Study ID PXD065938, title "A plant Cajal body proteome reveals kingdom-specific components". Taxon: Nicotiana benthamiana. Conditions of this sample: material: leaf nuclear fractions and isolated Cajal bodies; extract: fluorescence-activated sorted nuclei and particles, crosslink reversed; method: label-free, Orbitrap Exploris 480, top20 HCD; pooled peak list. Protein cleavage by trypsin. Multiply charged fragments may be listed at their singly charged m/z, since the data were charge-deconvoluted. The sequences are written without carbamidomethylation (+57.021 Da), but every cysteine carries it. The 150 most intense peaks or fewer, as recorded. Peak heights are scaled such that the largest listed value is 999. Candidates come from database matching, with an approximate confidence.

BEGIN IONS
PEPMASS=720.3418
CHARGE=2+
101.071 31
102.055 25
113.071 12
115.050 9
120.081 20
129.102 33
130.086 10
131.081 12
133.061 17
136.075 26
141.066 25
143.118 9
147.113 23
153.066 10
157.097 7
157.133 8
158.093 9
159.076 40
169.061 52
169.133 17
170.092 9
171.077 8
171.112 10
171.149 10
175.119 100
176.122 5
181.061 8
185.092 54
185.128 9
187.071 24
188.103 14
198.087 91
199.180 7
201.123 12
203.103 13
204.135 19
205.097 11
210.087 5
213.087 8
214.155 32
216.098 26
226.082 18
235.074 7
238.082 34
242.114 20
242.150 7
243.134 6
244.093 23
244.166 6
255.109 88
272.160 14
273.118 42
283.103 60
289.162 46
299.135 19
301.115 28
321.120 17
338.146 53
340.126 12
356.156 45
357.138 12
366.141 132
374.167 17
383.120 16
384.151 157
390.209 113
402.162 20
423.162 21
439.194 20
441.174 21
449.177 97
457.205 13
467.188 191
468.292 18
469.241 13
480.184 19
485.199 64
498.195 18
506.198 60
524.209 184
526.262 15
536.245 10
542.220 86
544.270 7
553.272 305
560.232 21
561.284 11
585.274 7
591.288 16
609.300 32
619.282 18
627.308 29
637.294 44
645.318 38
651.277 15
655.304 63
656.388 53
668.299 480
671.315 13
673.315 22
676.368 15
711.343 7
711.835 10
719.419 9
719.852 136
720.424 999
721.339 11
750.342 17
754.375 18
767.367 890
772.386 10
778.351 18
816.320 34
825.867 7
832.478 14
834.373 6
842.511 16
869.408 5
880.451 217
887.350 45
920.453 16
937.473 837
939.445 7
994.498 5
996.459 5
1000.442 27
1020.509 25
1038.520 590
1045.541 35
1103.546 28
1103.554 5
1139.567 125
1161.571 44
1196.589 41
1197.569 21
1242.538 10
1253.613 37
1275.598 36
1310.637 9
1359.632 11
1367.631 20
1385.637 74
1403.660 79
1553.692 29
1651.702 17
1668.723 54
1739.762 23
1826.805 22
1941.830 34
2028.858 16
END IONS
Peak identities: 175.119 y1, 289.162 y2, 390.209 y3, 553.272 y4, 668.299 y5, 767.367 y6, 880.451 y7, 937.473 y8, 469.241 y8++, 1038.520 y9, 1139.567 y10, 1196.589 y11, 1253.613 y12, 627.308 y12++, 1310.637 y13, 187.071 b2, 244.093 b3, 301.115 b4, 402.162 b5, 560.232 b7, 673.315 b8, 772.386 b9, 158.093 y1-NH3, 536.245 y4-NH3, 651.277 y5-NH3, 750.342 y6-NH3, 920.453 y8-NH3, 1020.509 y9-H2O, 561.284 y10-H2O++, 169.061 b2-H2O, 226.082 b3-H2O, 283.103 b4-H2O, 384.151 b5-H2O, 485.199 b6-H2O, 542.220 b7-H2O, 655.304 b8-H2O, 754.375 b9-H2O, 102.055 a1, 159.076 a2, 216.098 a3, 273.118 a4, 374.167 a5, 645.318 a8, 711.343 precursor-H2O++, 711.835 precursor-NH3++, 115.050 int(GG), 143.118 int(GI-CO), 171.112 int(GI), 185.092 int(TT-H2O), 203.103 int(TT), 272.160 int(TGI), 136.075 imm(Y), 176.122 y1 isotope
Possible sequences:
  EGGGTTGIVDYTNR (99%)
Modifications: none | Calculated mass: 1438.6688 Da | Error: +0.1 ppm | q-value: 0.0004 | Precursor neutral mass: 1438.669 Da | Residues whose order the peaks leave open: none